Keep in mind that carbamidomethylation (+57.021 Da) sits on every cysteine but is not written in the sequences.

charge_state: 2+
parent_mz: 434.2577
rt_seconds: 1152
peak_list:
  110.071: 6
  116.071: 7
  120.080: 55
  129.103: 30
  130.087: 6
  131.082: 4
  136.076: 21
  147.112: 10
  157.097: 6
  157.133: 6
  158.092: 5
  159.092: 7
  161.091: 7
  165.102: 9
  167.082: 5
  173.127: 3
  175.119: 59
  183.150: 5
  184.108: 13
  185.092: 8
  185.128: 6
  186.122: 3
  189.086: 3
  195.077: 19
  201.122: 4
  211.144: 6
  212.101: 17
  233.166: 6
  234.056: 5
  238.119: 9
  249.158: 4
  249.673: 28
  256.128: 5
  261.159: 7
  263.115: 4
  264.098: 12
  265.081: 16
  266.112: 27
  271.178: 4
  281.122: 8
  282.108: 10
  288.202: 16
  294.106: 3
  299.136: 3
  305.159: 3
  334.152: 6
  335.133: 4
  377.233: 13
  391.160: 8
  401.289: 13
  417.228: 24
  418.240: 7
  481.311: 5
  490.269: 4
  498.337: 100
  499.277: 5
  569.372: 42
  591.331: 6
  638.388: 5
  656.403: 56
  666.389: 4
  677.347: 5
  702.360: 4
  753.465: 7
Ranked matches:
#1 NPSAPLIR, probability 0.99
PTMs: none; Chemical formula: C38H66N12O11; Precursor error: +4.0 ppm; Share of listed intensity explained: 57%; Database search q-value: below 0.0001; Measured neutral mass: 866.501 Da
Fragment annotation:
157.097  internal PS-CO
158.092  y1-NH3
167.082  internal PS-H2O
175.119  y1
183.150  internal PL-CO
184.108  a2
185.092  internal PS
195.077  b2-NH3
211.144  internal PL
212.101  b2
238.119  internal PSA-H2O
249.673  y4++
256.128  internal PSA
271.178  y2-NH3
281.122  b3-H2O
282.108  b3-NH3
288.202  y2
299.136  b3
377.233  y7++
401.289  y3
481.311  y4-NH3
498.337  y4
569.372  y5
638.388  y6-H2O
656.403  y6
753.465  y7

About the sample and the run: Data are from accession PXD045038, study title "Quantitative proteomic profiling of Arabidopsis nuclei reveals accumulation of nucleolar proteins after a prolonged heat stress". The sample comes from Arabidopsis thaliana. Sample conditions: strain: Col-0; material: seedling nuclei; time: 15-day-old seedlings; medium: MS medium with 1% sucrose; extract: nuclear protein extract. Digestion: trypsin. Instrument | Q Exactive Plus.